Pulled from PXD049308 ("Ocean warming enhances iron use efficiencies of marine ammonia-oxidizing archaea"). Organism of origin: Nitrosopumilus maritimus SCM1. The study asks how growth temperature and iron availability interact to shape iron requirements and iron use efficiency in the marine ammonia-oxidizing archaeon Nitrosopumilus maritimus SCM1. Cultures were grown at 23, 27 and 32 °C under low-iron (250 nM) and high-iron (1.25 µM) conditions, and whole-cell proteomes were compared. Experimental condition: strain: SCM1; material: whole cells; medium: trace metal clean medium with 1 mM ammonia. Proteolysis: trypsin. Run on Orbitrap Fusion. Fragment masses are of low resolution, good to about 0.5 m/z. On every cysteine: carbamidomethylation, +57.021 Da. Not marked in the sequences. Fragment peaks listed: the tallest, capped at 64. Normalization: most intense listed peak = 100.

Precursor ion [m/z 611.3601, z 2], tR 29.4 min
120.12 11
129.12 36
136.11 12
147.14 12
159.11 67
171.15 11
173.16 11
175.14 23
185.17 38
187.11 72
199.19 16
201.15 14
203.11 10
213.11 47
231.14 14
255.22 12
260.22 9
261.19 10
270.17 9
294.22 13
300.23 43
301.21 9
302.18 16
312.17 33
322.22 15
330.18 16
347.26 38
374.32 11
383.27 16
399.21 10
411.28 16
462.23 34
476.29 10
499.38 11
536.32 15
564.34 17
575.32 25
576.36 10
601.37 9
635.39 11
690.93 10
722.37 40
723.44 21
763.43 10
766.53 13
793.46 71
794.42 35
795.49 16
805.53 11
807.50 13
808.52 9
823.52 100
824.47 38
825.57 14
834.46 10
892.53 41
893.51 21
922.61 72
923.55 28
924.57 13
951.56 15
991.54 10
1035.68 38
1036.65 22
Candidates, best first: {"SVIVGTEYIIK": 0.99}
Modifications: none
Formula: C57H96N12O17
Calculated monoisotopic mass: 1220.7016 Da
Bond coverage: 7 of 10
Species: Nitrosopumilus maritimus
Neutral mass: 1220.706 Da
Order not shown by the fragments: S1-V2, T6-E7, Y8-I9
Interpreted peaks:
129.12  y1-18
136.11  Imm-Y
147.14  y1
159.11  a2
187.11  b2
260.22  y2
300.23  b3
399.21  b4
462.23  y8^2+
536.32  y4
766.53  y6
805.53  y7-18
823.52  y7
824.47  y7 isotope
922.61  y8
923.55  y8 isotope
1035.68  y9
1036.65  y9 isotope